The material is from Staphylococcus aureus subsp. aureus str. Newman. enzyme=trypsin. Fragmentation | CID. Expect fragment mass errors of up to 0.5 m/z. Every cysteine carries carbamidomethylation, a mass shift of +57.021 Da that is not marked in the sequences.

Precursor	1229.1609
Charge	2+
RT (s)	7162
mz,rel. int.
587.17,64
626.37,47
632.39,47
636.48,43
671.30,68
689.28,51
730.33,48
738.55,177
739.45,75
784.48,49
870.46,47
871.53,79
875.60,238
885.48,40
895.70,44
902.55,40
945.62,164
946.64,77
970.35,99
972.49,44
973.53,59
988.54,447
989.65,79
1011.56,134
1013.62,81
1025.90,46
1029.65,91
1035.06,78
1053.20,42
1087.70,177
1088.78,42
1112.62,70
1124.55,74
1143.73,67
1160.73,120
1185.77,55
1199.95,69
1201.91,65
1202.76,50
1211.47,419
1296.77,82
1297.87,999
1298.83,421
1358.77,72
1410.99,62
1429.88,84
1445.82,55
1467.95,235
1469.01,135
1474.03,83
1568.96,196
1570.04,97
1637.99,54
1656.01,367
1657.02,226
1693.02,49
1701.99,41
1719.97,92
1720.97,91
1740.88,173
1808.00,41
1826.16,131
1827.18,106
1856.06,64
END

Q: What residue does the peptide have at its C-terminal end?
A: Lysine, i.e. K.

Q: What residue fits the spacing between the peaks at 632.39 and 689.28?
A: Gap of 56.89 observed, consistent with residue mass 57.02 for glycine (G).

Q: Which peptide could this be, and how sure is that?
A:
1. EMEEIGLSTGLPLVLHGGTGIPTK[Label:13C(6)15N(2)] (near certain, 99%)

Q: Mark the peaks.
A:
632.39	b5
671.30	b6-H2O
689.28	b6
738.55	y8
739.45	y8 isotope
784.48	b7-H2O
871.53	b8-H2O
875.60	y9
970.35	y20 2+
972.49	b9-H2O
973.53	b9-NH3
988.54	y10
989.65	y10 isotope
1029.65	b10-H2O
1087.70	y11
1088.78	y11 isotope
1160.73	b11
1297.87	y13
1298.83	y13 isotope
1410.99	y14
1467.95	y15
1469.01	y15 isotope
1568.96	y16
1570.04	y16 isotope
1637.99	y17-H2O
1656.01	y17
1657.02	y17 isotope
1701.99	b16-H2O
1719.97	b16
1720.97	b16 isotope
1826.16	y19
1827.18	y19 isotope

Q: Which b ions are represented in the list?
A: b5, b6, b11 and b16.